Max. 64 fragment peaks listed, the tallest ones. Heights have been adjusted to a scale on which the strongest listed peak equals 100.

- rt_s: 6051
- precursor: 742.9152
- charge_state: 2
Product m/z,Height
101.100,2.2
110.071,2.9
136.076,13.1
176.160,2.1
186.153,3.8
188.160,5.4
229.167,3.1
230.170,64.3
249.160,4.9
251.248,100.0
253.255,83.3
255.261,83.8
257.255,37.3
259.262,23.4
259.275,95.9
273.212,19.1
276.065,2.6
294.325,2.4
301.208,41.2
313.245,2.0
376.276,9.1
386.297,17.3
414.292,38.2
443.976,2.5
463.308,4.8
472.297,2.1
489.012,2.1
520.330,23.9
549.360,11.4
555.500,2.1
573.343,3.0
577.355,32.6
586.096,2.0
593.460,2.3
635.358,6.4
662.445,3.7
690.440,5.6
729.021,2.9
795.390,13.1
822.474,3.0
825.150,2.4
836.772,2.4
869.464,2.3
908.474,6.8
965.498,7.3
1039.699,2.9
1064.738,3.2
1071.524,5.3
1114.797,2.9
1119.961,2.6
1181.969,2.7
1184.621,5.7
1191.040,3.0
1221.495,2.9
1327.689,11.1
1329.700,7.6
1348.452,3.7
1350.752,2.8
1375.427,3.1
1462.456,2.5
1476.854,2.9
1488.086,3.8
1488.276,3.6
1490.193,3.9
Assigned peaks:
* 376.276 = y1
* 463.308 = y2
* 520.330 = y3
* 635.358 = y4
* 795.390 = y5
* 908.474 = y6
* 1184.621 = y8
* 301.208 = b1
* 414.292 = b2
* 577.355 = b3
* 690.440 = b4
* 965.498 = b6
* 273.212 = a1
* 386.297 = a2
* 549.360 = a3
* 662.445 = a4
* 136.076 = immonium Y
* 230.170 = intact tag
Rank 1: [+229.1629]-ALYIC[+57.0215]DGSK[+229.1629]
Certainty: very strong, 99%
Alternative assignments: none
Mods: a TMT 6/10/11-plex tag on the N-terminus, carbamidomethylation on C5 and a TMT 6/10/11-plex tag on K9; Mass error: +3.2 ppm; Explained intensity: 37%; Protein match: phosphoenolpyruvate carboxykinase (GTP) (MGAL_10B018446, A0A8B6CG53); Species: Mytilus galloprovincialis; Order not fixed by the main ion series: none

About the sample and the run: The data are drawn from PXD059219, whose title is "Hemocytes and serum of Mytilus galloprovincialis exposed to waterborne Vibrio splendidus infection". In terms of species, the sample is from Mytilus galloprovincialis. Conditions of this sample: run type: fraction series; material: hemocytes; tmt mix: 5 control and 5 Vibrio splendidus infected pools; fraction: high pH fraction 6. Proteolysis: trypsin. Instrument = LTQ Orbitrap Elite.